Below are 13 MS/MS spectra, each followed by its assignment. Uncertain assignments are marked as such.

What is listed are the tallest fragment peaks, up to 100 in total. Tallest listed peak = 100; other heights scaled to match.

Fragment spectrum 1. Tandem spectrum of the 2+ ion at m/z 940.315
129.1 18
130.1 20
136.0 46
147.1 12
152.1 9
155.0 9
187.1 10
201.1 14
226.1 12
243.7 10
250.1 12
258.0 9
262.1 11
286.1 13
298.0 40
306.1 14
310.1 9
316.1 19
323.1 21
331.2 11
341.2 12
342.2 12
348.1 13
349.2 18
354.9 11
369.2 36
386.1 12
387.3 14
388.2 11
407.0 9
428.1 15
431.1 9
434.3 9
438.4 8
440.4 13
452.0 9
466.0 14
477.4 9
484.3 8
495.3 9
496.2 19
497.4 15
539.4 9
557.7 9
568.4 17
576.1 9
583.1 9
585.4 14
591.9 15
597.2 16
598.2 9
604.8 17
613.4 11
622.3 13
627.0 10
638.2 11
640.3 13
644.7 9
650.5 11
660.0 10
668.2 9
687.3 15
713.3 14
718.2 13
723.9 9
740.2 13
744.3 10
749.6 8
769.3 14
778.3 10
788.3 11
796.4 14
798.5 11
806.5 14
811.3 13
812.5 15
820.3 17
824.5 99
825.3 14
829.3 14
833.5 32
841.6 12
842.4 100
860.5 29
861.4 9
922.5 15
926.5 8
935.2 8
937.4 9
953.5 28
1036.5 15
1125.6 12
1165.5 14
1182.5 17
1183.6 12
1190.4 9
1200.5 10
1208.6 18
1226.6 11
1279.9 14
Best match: EGEAAGGDHETES(+79.97)T(+79.97)SDK (prob. 30%) / EGEAAGGDHET(+79.97)EST(+79.97)SDK (prob. 25%) / EGEAAGGDHET(+79.97)ES(+79.97)TSDK (prob. 20%) / EGEAAGGDHETES(+79.97)TS(+79.97)DK (prob. 10%)
Labelled peaks, assuming the first:
130.1 → y(1)-NH3
147.1 → y(1)
187.1 → b(2)
262.1 → y(2)
316.1 → b(3)
331.2 → y(3)-H2O
349.2 → y(3)
369.2 → b(4)-H2O
387.3 → b(4)
597.2 → y(9)++
687.3 → b(8)
824.5 → b(9)
825.3 → b(9) isotope
829.3 → y(7)-H3PO4
1036.5 → b(11)-H2O
1165.5 → b(12)-H2O

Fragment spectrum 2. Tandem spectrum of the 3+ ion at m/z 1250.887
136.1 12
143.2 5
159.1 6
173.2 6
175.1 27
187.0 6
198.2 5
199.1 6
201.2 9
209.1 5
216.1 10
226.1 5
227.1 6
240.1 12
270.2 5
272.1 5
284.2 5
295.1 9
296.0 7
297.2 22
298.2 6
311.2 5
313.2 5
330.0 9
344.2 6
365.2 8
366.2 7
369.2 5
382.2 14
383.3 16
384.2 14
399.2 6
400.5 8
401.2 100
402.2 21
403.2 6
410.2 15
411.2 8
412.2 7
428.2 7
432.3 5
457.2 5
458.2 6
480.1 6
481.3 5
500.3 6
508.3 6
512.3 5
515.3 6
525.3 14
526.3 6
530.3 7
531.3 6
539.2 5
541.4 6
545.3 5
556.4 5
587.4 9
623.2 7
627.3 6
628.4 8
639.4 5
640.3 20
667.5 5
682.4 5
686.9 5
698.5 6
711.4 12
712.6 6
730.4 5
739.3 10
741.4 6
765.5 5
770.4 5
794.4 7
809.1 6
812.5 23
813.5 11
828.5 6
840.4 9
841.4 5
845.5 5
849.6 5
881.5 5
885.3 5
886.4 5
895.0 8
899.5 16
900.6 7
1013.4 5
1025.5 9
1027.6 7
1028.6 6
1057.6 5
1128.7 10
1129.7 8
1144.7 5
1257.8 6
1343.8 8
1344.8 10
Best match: no reliable match

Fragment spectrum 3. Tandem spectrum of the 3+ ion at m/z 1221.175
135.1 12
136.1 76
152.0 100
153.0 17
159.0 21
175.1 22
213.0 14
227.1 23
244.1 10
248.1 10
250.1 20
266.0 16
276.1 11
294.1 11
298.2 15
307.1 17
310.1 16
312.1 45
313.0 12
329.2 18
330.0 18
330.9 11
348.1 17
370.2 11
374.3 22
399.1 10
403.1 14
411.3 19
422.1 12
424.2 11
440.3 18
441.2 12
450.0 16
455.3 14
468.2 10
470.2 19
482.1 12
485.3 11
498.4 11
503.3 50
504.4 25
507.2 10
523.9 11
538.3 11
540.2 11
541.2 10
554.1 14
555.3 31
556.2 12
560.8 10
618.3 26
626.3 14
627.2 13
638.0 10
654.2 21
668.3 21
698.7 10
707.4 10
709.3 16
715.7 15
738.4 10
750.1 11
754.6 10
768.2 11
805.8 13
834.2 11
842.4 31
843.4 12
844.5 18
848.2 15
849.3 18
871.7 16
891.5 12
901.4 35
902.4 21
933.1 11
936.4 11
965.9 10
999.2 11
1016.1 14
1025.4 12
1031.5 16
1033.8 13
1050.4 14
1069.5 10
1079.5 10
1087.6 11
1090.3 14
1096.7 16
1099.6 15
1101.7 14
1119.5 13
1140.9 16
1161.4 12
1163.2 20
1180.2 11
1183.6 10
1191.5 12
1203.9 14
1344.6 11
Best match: no confident match

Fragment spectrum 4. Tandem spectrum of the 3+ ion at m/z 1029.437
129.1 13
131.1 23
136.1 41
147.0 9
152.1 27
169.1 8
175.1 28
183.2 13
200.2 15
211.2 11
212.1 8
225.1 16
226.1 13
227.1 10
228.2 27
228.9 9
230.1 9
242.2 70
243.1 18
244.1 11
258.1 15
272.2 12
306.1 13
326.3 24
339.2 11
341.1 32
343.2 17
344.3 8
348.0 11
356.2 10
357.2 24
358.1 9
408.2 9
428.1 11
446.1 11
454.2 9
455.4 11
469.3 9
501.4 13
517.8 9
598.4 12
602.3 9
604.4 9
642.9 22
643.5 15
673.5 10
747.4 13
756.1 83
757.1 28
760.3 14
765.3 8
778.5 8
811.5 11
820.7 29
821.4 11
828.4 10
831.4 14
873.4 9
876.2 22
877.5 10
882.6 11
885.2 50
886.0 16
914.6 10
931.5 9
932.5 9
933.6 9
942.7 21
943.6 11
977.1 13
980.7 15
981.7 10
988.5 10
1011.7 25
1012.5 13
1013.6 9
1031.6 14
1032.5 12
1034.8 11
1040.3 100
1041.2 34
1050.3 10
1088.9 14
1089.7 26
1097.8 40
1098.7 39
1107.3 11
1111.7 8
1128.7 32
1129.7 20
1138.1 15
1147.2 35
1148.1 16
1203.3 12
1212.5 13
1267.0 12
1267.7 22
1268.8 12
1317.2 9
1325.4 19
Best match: IQVQEVDGS(+79.97)S(+79.97)DEEPERPAEASATSAPAR (prob. 99%)
Labelled peaks:
175.1 → y(1)
225.1 → b(2)-NH3
228.2 → y(2)-H2O
242.2 → b(2)
341.1 → b(3)
343.2 → y(3)
469.3 → b(4)
501.4 → y(5)
598.4 → b(5)
602.3 → y(6)
673.5 → y(7)
756.1 → y(15)++
760.3 → y(8)
820.7 → y(16)++
831.4 → y(9)
885.2 → y(17)++
942.7 → y(18)++
977.1 → y(19)-H3PO4++
1031.6 → y(11)
1128.7 → y(12) or b(19)++
1138.1 → y(21)++
1267.7 → y(13)-NH3
1268.8 → y(13)-NH3 isotope

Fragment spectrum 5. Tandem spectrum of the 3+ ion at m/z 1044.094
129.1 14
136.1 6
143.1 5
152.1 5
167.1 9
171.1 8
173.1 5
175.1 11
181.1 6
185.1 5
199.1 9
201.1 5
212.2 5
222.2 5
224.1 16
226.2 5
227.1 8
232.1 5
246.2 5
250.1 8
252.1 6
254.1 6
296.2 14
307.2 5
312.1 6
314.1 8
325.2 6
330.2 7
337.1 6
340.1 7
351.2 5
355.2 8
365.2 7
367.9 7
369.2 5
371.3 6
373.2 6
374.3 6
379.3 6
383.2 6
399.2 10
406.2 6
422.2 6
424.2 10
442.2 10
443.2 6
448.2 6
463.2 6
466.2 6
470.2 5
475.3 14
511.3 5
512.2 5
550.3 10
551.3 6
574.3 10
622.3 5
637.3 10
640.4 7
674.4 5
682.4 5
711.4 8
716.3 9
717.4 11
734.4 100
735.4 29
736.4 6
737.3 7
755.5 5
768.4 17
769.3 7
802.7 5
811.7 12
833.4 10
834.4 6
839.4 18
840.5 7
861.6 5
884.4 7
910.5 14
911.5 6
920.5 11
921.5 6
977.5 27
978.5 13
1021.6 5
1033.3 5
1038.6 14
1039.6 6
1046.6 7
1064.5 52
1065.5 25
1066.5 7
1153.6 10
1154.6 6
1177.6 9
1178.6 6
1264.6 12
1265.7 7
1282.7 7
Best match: EDKS(+79.97)PSEESTTTTS(+79.97)PESISGSVPSSGSSGR (prob. 35%) / EDKS(+79.97)PSEES(+79.97)TTTTSPESISGSVPSSGSSGR (prob. 10%) / EDKSPS(+79.97)EESTTTTS(+79.97)PESISGSVPSSGSSGR (prob. 10%) / EDKS(+79.97)PSEEST(+79.97)TTTSPESISGSVPSSGSSGR (prob. 5%)
Labelled peaks, assuming the first:
175.1 → y(1)
227.1 → b(2)-H2O
355.2 → b(3)-H2O
373.2 → b(3)
406.2 → y(4)
442.2 → b(4)-H3PO4
463.2 → y(5)
550.3 → y(6)
637.3 → y(7)
716.3 → y(8)-H2O
717.4 → y(8)-NH3
734.4 → y(8)
735.4 → y(8) isotope
833.4 → y(9)
834.4 → y(9) isotope
884.4 → b(8)-H3PO4
920.5 → y(10)
921.5 → y(10) isotope
977.5 → y(11)
978.5 → y(11) isotope
1046.6 → y(12)-H2O
1064.5 → y(12)
1065.5 → y(12) isotope
1177.6 → y(13)
1178.6 → y(13) isotope
1264.6 → y(14)
1265.7 → y(14) isotope

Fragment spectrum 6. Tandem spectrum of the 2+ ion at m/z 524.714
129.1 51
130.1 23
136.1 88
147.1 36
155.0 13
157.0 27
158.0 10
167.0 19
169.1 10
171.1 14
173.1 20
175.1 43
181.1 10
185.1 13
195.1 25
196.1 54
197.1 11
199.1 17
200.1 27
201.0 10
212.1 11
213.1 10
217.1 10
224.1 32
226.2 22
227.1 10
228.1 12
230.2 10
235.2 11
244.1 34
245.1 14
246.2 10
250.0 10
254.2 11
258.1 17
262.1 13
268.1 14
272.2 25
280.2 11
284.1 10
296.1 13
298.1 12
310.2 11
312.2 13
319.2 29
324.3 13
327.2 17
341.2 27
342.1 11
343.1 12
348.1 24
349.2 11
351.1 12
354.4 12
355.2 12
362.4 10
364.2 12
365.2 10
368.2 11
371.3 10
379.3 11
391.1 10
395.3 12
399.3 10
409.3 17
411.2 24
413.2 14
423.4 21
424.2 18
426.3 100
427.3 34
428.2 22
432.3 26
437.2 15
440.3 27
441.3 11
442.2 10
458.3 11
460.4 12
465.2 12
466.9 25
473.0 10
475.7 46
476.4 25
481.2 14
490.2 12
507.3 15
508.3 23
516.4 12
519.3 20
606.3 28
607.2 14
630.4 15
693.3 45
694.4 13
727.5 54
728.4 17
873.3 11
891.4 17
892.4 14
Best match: SSTS(+79.97)SSLGDK (prob. 70%) / SST(+79.97)SSSLGDK (prob. 15%)
Labelled peaks, assuming the first:
129.1 → y(1)-H2O
147.1 → y(1) or a(2)
157.0 → b(2)-H2O
175.1 → b(2)
258.1 → b(3)-H2O
262.1 → y(2)
319.2 → y(3)
475.7 → p-H3PO4++
519.3 → y(5) or b(6)-H3PO4
606.3 → y(6)
607.2 → y(6) isotope

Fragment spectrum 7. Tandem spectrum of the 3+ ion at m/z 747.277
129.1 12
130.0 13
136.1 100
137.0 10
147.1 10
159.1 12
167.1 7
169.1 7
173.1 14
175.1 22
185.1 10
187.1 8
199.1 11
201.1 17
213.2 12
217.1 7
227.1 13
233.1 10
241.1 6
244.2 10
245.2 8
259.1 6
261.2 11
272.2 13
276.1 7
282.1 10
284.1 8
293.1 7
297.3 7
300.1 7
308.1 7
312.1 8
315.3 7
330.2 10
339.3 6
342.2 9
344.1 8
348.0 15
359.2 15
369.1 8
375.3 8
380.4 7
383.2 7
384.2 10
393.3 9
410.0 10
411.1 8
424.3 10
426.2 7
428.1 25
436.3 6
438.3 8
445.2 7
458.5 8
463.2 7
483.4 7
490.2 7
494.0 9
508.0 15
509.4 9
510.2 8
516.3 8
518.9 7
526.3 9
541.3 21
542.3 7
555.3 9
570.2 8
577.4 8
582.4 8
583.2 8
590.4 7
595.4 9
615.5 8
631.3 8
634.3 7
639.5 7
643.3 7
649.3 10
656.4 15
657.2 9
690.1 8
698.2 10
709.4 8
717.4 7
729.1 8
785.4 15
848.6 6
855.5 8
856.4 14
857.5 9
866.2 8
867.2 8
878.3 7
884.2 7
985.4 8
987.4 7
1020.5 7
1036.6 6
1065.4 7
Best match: DSPYPESS(+79.97)PDMAEDLS(+79.97)PSR (prob. 90%)
Labelled peaks:
136.1 → immonium Y
175.1 → y(1)
185.1 → b(2)-H2O
244.2 → y(2)-H2O
272.2 → a(3)
282.1 → b(3)-H2O
300.1 → b(3)
359.2 → y(3)
445.2 → b(4)-H2O
463.2 → b(4)
526.3 → y(4)
541.3 → y(5)-H3PO4
649.3 → y(11)++
656.4 → y(6)-H3PO4
657.2 → y(6)-H3PO4 isotope
785.4 → y(7)-H3PO4
856.4 → y(8)-H3PO4
857.5 → y(8)-H3PO4 isotope
987.4 → y(9)-H3PO4

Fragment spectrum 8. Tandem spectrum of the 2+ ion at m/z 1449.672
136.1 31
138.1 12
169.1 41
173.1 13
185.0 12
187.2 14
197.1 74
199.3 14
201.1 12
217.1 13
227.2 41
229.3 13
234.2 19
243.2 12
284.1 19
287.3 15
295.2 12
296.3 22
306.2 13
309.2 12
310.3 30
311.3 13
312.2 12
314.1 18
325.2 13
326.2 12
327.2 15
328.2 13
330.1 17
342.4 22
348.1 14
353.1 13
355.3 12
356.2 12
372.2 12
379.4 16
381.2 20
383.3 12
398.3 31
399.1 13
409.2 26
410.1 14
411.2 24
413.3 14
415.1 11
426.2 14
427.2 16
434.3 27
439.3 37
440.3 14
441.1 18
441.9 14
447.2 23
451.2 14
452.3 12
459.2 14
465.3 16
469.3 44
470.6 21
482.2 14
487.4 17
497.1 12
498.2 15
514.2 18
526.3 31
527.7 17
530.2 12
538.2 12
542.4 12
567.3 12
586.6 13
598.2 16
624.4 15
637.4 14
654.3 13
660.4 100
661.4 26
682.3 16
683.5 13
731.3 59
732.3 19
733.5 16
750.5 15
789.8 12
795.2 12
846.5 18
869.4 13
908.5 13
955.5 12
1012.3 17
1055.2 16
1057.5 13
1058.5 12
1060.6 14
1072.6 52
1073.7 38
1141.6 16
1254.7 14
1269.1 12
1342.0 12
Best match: unassigned

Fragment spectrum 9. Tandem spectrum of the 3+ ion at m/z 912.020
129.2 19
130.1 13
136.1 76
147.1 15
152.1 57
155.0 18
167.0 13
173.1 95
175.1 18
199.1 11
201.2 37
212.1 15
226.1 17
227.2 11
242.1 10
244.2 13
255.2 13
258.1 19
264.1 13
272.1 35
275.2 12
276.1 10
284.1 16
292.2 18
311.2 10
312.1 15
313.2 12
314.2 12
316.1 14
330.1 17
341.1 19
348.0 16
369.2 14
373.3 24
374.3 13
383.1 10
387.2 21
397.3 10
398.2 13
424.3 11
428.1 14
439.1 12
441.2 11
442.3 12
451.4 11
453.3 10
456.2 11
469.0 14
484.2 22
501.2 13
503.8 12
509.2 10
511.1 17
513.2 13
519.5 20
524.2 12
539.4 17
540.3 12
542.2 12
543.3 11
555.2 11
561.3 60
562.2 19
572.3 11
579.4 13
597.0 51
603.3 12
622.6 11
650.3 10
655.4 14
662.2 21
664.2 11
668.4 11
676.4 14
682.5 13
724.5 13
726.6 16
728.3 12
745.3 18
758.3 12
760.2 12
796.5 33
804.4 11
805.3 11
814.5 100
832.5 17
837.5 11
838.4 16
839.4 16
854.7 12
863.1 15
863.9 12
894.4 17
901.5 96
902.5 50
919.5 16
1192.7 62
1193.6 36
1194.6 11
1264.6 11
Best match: TVMS(+79.97)GENADEASTAPGHPQDGS(+79.97)YPR (prob. 85%) / TVMSGENADEAS(+79.97)TAPGHPQDGS(+79.97)YPR (prob. 10%)
Labelled peaks, assuming the first:
136.1 → immonium Y
173.1 → a(2)
175.1 → y(1)
201.2 → b(2)
272.1 → y(2)
314.2 → b(3)-H2O
561.3 → y(5)-H3PO4
562.2 → y(5)-H3PO4 isotope
597.0 → y(11)-H3PO4++ or y(10)++
676.4 → y(6)-H3PO4
804.4 → y(7)-H3PO4
901.5 → y(8)-H3PO4
1192.7 → y(11)-H3PO4

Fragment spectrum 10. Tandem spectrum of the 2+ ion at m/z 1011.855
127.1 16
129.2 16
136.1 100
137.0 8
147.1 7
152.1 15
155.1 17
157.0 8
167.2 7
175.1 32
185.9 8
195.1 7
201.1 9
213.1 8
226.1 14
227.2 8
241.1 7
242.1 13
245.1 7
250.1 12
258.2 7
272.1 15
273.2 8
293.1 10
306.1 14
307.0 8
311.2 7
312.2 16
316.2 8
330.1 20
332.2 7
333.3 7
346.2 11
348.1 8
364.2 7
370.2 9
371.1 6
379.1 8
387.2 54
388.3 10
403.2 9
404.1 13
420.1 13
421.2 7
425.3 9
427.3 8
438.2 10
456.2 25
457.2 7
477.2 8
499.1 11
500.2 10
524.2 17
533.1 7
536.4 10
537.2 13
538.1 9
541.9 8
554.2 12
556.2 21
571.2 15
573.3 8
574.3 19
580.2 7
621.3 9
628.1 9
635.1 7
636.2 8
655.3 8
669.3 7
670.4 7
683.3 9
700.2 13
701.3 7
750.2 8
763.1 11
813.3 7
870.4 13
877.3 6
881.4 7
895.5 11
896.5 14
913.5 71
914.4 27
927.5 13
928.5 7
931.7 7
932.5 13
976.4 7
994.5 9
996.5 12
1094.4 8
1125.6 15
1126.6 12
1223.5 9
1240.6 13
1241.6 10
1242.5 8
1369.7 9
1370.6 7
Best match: unknown

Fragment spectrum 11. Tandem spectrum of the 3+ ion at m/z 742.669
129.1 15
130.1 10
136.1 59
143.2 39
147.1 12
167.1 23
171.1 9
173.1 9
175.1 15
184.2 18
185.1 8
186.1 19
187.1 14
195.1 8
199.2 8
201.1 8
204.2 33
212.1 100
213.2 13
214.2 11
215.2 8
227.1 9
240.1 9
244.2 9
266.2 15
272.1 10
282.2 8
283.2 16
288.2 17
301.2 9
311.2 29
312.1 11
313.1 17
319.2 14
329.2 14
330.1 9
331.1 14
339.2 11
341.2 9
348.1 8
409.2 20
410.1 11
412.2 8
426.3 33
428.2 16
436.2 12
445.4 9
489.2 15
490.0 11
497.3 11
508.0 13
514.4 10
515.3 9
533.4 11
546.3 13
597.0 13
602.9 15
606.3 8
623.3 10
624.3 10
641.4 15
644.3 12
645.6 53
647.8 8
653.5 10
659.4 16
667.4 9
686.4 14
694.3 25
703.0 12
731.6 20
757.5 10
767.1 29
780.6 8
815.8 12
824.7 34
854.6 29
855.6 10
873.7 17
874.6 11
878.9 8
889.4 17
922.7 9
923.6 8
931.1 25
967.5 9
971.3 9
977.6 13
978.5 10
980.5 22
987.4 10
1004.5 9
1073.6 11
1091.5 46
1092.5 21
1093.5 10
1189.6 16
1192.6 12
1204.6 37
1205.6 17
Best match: AVPNVDAGSIISDTERS(+79.97)DDGK (prob. 70%) / AVPNVDAGSIISDT(+79.97)ERSDDGK (prob. 30%)
Labelled peaks, assuming the first:
129.1 → y(1)-H2O
143.2 → a(2)
147.1 → y(1)
171.1 → b(2)
186.1 → y(2)-H2O
204.2 → y(2)
240.1 → a(3)
301.2 → y(5)++ or y(3)-H2O
319.2 → y(3)
602.9 → y(11)-H3PO4++
659.4 → y(6)-H3PO4 or y(12)-H3PO4++
667.4 → b(7)
703.0 → y(13)-H3PO4++
757.5 → y(6)
767.1 → y(15)-H3PO4++
780.6 → y(14)++
815.8 → y(15)++
824.7 → y(16)-H3PO4++
889.4 → y(8)-H3PO4
987.4 → y(8)
1004.5 → y(9)-H3PO4
1189.6 → y(10)

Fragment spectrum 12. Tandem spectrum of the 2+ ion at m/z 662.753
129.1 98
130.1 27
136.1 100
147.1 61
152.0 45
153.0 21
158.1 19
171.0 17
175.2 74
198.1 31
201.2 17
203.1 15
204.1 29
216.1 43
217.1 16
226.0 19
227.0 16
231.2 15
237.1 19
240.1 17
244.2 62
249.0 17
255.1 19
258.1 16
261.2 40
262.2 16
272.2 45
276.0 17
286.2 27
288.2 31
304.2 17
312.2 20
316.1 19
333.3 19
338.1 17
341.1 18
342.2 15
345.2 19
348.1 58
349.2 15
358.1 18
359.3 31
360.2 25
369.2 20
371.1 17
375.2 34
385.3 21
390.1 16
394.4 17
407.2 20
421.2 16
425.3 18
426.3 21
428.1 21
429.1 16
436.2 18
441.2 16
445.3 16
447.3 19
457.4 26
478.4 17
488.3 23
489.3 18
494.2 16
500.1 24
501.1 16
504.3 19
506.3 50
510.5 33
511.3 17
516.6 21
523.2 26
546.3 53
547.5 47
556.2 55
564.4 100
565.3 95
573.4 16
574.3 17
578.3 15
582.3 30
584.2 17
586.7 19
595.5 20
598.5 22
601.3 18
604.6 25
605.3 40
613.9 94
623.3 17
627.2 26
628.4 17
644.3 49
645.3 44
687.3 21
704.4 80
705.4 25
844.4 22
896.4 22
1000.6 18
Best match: KSS(+79.97)GT(+79.97)PTMNGGK (prob. 75%) / KS(+79.97)SGT(+79.97)PTMNGGK (prob. 20%)
Labelled peaks, assuming the first:
129.1 → y(1)-H2O
147.1 → y(1)
198.1 → b(2)-H2O
204.1 → y(2)
216.1 → b(2)
261.2 → y(3)
304.2 → y(6)++
375.2 → y(4)
506.3 → y(5)
523.2 → b(5)-H3PO4
613.9 → p-H3PO4++
687.3 → y(7)-NH3
704.4 → y(7)
705.4 → y(7) isotope
844.4 → y(9)-H3PO4

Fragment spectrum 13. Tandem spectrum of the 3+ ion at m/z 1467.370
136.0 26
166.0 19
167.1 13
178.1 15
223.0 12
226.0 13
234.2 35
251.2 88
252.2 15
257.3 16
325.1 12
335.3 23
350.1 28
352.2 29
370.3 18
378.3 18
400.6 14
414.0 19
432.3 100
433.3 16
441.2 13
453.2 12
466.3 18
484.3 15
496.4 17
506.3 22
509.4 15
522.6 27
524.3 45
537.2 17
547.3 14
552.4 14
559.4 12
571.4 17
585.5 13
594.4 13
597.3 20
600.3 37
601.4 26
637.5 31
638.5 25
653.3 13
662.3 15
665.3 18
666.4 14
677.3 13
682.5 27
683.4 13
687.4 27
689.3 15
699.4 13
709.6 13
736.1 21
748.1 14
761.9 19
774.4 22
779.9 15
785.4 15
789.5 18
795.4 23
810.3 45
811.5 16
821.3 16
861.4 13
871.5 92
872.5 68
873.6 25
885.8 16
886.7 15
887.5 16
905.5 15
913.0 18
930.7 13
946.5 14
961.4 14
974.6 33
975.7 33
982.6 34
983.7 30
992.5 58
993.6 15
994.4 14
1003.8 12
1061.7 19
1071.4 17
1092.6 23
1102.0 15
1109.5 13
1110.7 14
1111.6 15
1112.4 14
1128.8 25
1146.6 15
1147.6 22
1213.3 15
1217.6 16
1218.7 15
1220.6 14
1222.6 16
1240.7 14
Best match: none found

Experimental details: organism=Mus musculus. Instrument used: Orbitrap Fusion Lumos. Low-resolution MS/MS; allow 0.5 m/z on fragment masses.